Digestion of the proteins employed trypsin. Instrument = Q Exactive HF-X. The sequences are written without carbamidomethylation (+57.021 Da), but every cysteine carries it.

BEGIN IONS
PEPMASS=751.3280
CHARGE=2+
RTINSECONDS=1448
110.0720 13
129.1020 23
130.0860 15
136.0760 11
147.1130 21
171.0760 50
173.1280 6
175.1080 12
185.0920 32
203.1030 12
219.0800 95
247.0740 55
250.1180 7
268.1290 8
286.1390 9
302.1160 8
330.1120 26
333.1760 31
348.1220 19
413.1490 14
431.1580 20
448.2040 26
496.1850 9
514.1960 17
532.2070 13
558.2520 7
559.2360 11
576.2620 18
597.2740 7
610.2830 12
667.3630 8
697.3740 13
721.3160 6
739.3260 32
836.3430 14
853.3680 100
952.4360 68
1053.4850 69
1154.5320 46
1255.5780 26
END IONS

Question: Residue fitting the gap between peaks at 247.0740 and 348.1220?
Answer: gap=101.0480; residue=threonine (T); residue mass=101.0477

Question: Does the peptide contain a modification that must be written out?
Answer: Modifications to report: none.

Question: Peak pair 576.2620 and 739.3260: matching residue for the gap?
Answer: Here the gap is 163.0640, a match for tyrosine (Y) with its residue mass of 163.0633.

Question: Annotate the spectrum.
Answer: y1-18 at 129.1020 | y1-17 at 130.0860 | immonium Y at 136.0760 | y1 at 147.1130 | TT-28 internal at 175.1080 | TT-18 internal at 185.0920 | TT internal at 203.1030 | a2 at 219.0800 | b2 at 247.0740 | b3-18 at 330.1120 | y3 at 333.1760 | b3 at 348.1220 | b4-18 at 431.1580 | y4 at 448.2040 | b5-18 at 532.2070 | y5-18 at 558.2520 | y5-17 at 559.2360 | y5 at 576.2620 | y6-18 at 721.3160 | y6 at 739.3260 | y7-17 at 836.3430 | y7 at 853.3680 | y8 at 952.4360 | y9 at 1053.4850 | y10 at 1154.5320 | y11 at 1255.5780

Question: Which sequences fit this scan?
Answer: {"DMTTTVNYQDGEK": "99%"}

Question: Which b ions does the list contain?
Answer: b2 and b3.

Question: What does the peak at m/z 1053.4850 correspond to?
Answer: What appears at m/z 1053.4850 is y9, namely the last 9 residues (TVNYQDGEK), charge 1+.

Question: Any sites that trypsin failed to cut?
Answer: No.

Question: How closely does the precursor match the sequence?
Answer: We calculate m/z 751.3274, so the error is +0.8 ppm.